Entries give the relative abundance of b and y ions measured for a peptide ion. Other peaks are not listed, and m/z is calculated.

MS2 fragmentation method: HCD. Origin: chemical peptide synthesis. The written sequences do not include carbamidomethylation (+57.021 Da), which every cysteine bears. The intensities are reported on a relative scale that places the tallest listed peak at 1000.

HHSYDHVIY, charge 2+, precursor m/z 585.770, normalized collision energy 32
182.081 | 137 y1+; 275.125 | 134 b2+; 295.165 | 96 y2+
320.627 | 92 b5++; 389.157 | 1000 b6++; 438.691 | 319 b7++
495.233 | 68 b8++; 640.247 | 317 b5+; 777.306 | 325 b6+
876.375 | 71 b7+; 896.415 | 51 y7+

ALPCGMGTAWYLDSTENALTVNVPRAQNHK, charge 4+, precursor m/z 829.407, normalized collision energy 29
147.113 | 96 y1+; 185.128 | 204 b2+; 284.172 | 41 y2+
398.215 | 38 y3+; 475.270 | 40 y8++; 499.233 | 35 b5+
532.291 | 67 y9++; 581.826 | 159 y10++; 630.274 | 105 b6+
632.349 | 444 y11++; 688.891 | 691 y12++; 703.035 | 42 y19+++
724.410 | 340 y13++; 757.389 | 61 y20+++; 781.432 | 822 y14++
788.343 | 60 b8+; 819.415 | 57 y21+++; 845.953 | 550 y15++
850.464 | 254 y7+; 859.380 | 150 b9+; 896.477 | 293 y16++
939.464 | 56 y25+++; 939.993 | 421 y17++; 997.506 | 1000 y18++
1044.166 | 172 y28+++; 1054.048 | 456 y19++; 1063.576 | 120 y9+
1135.580 | 183 y20++; 1162.644 | 80 y10+; 1208.523 | 137 b11+
1263.692 | 66 y11+

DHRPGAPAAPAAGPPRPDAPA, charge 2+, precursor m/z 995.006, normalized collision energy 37
187.108 | 108 y2+; 253.093 | 157 b2+; 258.145 | 23 y3+
409.194 | 126 b3+; 470.225 | 27 y5+; 485.746 | 12 b10++
521.265 | 21 b11++; 556.783 | 11 b12++; 585.294 | 22 b13++
633.821 | 11 b14++; 634.306 | 25 b6+; 678.357 | 13 y15++
723.378 | 8 y7+; 760.397 | 55 b16++; 802.395 | 15 b8+
808.924 | 653 b17++; 820.431 | 42 y8+; 866.437 | 271 b18++
868.963 | 43 y19++; 873.433 | 46 b9+; 877.453 | 31 y9+
901.956 | 101 b19++; 937.493 | 1000 y20++; 948.490 | 23 y10+
1112.560 | 30 b12+; 1116.580 | 88 y12+; 1169.581 | 67 b13+
1187.617 | 27 y13+; 1258.654 | 11 y14+; 1355.707 | 68 y15+
1580.818 | 45 y18+

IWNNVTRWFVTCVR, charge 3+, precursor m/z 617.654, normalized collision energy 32
175.119 | 73 y1+; 300.171 | 75 b2+; 434.218 | 10 y3+
535.266 | 63 y4+; 562.295 | 13 y8++; 612.819 | 114 y9++
634.334 | 84 y5+; 662.353 | 59 y10++; 719.375 | 146 y11++
776.396 | 1000 y12++; 781.403 | 36 y6+; 869.436 | 466 y13++
884.474 | 12 b7+; 967.482 | 43 y7+

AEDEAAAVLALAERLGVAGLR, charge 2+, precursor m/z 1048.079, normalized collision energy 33
175.119 | 243 y1+; 201.087 | 26 b2+; 316.114 | 96 b3+
345.224 | 46 y3+; 416.262 | 36 y4+; 445.157 | 48 b4+
516.194 | 70 b5+; 572.352 | 57 y6+; 587.231 | 115 b6+
613.372 | 43 y12++; 658.268 | 159 b7+; 669.914 | 33 y13++
685.436 | 68 y7+; 719.449 | 30 y14++; 754.967 | 55 y15++
757.336 | 91 b8+; 790.486 | 38 y16++; 826.004 | 289 y17++
841.537 | 141 y8+; 870.420 | 45 b9+; 890.526 | 1000 y18++
941.457 | 58 b10+; 948.039 | 351 y19++; 1410.722 | 27 b14+
1921.039 | 38 b20+

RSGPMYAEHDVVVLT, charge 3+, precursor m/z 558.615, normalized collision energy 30
120.066 | 236 y1+; 233.150 | 124 y2+; 244.140 | 5 b2+
301.162 | 6 b3+; 346.663 | 4 b6++; 382.181 | 3 b7++
515.232 | 54 b9++; 529.255 | 31 b5+; 572.746 | 758 b10++
622.280 | 1000 b11++; 671.814 | 962 b12++; 692.318 | 22 b6+
721.348 | 321 b13++; 763.356 | 27 b7+; 777.890 | 10 b14++
892.398 | 47 b8+; 1029.457 | 9 b9+; 1144.484 | 5 b10+

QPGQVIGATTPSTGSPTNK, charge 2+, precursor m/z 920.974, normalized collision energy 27
147.113 | 13 y1+; 226.119 | 25 b2+; 261.156 | 38 y2+
283.140 | 131 b3+; 411.199 | 44 b4+; 459.256 | 247 y4+
510.267 | 92 b5+; 546.288 | 35 y5+; 603.310 | 83 y6+
623.351 | 96 b6+; 666.344 | 18 y14++; 680.373 | 19 b7+
704.357 | 53 y7+; 715.878 | 11 y15++; 751.410 | 42 b8+
791.389 | 19 y8+; 808.418 | 18 y17++; 852.457 | 22 b9+
856.944 | 97 y18++; 888.442 | 515 y9+; 953.505 | 33 b10+
989.490 | 192 y10+; 1090.537 | 288 y11+; 1161.575 | 153 y12+
1218.596 | 1000 y13+; 1331.680 | 532 y14+; 1382.691 | 28 b15+
1430.749 | 138 y15+; 1558.807 | 19 y16+; 1615.829 | 48 y17+

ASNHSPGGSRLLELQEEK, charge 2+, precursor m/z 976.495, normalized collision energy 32
276.155 | 130 y2+; 405.198 | 141 y3+; 410.178 | 308 b4+
497.210 | 1000 b5+; 533.257 | 190 y4+; 646.341 | 319 y5+
653.829 | 106 b13++; 710.371 | 70 b14++; 728.394 | 115 y13++
771.910 | 200 y14++; 774.400 | 260 b15++; 775.383 | 118 y6+
838.921 | 428 b16++; 840.439 | 252 y15++; 888.467 | 57 y7+
897.461 | 232 y16++; 903.442 | 639 b17++; 951.439 | 40 b10+
1177.607 | 121 b12+; 1306.650 | 246 b13+; 1419.734 | 146 b14+
1455.780 | 758 y13+; 1542.812 | 201 y14+; 1547.792 | 69 b15+

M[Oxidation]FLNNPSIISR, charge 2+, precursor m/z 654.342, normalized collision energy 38
175.119 | 323 y1+; 262.151 | 170 y2+; 295.111 | 391 b2+
375.235 | 163 y3+; 408.195 | 293 b3+; 488.319 | 91 y4+
522.238 | 23 b4+; 575.351 | 113 y5+; 672.404 | 1000 y6+
786.447 | 344 y7+; 900.490 | 742 y8+; 1013.574 | 418 y9+
1160.642 | 69 y10+

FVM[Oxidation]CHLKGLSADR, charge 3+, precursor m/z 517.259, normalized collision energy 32
175.119 | 641 y1+; 181.095 | 32 y3++; 247.144 | 172 b2+
361.183 | 44 y3+; 373.711 | 65 y7++; 394.180 | 54 b3+
430.253 | 37 y8++; 448.215 | 200 y4+; 495.238 | 69 b8++
498.783 | 252 y9++; 561.299 | 75 y5+; 578.798 | 310 y10++
618.321 | 693 y6+; 652.316 | 1000 y11++; 688.328 | 43 b12++
701.850 | 262 y12++; 746.416 | 275 y7+; 859.500 | 95 y8+
996.559 | 63 y9+

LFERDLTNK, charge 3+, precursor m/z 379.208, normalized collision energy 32
147.113 | 965 y1+; 261.156 | 555 y2+; 261.160 | 555 b2+
331.169 | 19 b5++; 362.203 | 219 y3+; 373.711 | 174 y6++
438.233 | 468 y7++; 438.235 | 468 b7++; 475.287 | 104 y4+
511.767 | 1000 y8++; 546.303 | 18 b4+; 590.314 | 57 y5+
661.330 | 452 b5+; 746.416 | 112 y6+; 774.414 | 14 b6+
875.458 | 68 y7+; 875.462 | 68 b7+